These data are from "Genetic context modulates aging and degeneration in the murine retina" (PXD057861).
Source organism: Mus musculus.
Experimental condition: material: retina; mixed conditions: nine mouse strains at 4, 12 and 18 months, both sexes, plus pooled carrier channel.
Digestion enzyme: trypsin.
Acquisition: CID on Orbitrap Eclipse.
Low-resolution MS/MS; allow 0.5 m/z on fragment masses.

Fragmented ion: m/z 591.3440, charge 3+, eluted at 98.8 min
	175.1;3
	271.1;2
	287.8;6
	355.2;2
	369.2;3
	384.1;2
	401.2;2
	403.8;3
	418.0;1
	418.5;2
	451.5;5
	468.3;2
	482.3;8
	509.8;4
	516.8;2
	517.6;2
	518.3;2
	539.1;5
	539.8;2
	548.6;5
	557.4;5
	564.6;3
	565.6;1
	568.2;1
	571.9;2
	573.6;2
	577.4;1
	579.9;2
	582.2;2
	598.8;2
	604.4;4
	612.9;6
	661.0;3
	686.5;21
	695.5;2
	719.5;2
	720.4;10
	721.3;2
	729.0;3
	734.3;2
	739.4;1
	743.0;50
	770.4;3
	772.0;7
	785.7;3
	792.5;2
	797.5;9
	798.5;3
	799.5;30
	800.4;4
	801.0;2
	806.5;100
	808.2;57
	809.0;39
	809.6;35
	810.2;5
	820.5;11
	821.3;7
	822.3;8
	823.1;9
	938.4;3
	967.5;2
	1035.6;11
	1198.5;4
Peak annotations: 806.5 a4, 743.0 b9++, 809.6 y6, 799.5 b10++, 686.5 b8++, 1035.6 y8, 720.4 b3-NH3, 482.3 b5++, 612.9 b7++, 287.8 b2++, 557.4 b2-NH3, 548.6 y4, 1198.5 y9, 938.4 y7, 175.1 y1, 518.3 y8++, 401.2 y3, 792.5 y6-NH3, 695.5 y5, 418.5 b1, 721.3 b3-NH3 13C
Leading candidate: (tmtpro)-IRYPENFFLLR - 99%
PTMs: a TMTpro tag on the N-terminus | Molecular formula: C79[13C]7H131N19[15N]2O19 | Calculated mass: 1771.0106 Da | Matched intensity: 57% | Backbone bonds with an ion: 10 of 10 | Neutral mass: 1771.010 Da